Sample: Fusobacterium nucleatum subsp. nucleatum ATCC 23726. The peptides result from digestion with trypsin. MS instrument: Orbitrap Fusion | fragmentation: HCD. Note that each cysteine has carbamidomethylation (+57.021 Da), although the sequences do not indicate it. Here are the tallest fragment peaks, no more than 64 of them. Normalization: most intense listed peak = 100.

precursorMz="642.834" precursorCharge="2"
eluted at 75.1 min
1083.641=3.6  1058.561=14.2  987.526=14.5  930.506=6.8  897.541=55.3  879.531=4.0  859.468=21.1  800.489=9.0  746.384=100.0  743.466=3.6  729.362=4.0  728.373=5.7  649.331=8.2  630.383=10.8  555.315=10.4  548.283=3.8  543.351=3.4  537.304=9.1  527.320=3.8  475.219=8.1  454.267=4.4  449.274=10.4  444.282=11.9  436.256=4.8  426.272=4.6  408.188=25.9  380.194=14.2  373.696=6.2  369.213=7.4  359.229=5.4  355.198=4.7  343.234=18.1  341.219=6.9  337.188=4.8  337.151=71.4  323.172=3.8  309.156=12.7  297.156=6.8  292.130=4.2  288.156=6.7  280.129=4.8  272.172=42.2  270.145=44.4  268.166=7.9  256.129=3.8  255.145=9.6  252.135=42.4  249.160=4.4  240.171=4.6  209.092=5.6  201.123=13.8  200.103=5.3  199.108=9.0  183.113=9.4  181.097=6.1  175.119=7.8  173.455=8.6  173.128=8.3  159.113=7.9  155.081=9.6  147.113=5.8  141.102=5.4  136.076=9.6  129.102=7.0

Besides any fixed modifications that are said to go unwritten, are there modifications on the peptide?
No, there is none to report.

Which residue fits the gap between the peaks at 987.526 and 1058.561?
Peak-to-peak difference 71.035; matches alanine (A), residue mass 71.037.

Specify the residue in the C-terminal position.
R, arginine.

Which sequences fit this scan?
1) EPAGALPTFEPR [firm]

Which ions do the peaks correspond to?
175.119 [y1], 199.108 [a2], 200.103 [int AGA], 209.092 [b2-H2O], 255.145 [y2-NH3], 270.145 [a3], 272.172 [y2], 280.129 [b3-H2O], 297.156 [int PAGA], 337.151 [b4-H2O], 373.696 [y6^2+], 408.188 [b5-H2O], 475.219 [int PTFE], 548.283 [y4], 649.331 [y5], 728.373 [y6-H2O], 729.362 [y6-NH3], 746.384 [y6], 859.468 [y7], 930.506 [y8], 987.526 [y9], 1058.561 [y10]
Probable co-eluting peptide: ISSVPGISVTPVK (2+, m/z 642.38): 147.113 [y1], 201.123 [b2], 288.156 [b3], 343.234 [y3], 444.282 [y4], 543.351 [y5], 630.383 [y6], 743.466 [y7], 800.489 [y8], 897.541 [y9], 1083.641 [y11]